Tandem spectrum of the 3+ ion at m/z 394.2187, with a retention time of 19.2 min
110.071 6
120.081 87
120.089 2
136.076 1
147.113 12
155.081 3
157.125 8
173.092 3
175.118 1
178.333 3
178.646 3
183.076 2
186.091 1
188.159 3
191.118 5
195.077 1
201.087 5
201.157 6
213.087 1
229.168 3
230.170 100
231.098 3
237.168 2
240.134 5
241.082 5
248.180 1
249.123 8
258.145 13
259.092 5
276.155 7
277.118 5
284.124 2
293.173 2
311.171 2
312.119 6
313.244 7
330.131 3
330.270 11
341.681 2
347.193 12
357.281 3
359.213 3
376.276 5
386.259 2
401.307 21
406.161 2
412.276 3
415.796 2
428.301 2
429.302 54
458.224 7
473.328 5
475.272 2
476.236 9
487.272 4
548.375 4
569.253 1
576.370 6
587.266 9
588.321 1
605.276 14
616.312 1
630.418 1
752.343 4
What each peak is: 230.170 intact tag; 120.081 immonium F; 429.302 y2-H2O; 258.145 int. AVS; 587.266 b6; 312.119 b3-H2O; 576.370 y3-H2O; 241.082 b2-H2O; 376.276 y1; 259.092 b2; 240.134 int. AVS-H2O; 330.131 b3; 231.098 a2; 569.253 b6-H2O
First choice: (ac)-TDAAVSFAK(tmt) [0.95]
PTMs: acetylation on the N-terminus and a TMT 6/10/11-plex tag on K9; Theoretical neutral mass: 1179.6338 Da; Error: +0.4 ppm; Intensity explained: 57%; Cleavages seen: 4 of 8; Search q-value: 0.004; Precursor neutral mass: 1179.634 Da; Order not shown by the fragments: T1-D2, A4-S6, F7-A8

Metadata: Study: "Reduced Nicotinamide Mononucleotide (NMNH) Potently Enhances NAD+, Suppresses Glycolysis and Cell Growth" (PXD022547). Species: Homo sapiens. The sample: material: cultured cells. Enzyme: trypsin. The fragmentation method was HCD, and the measurements were made on Orbitrap Fusion Lumos.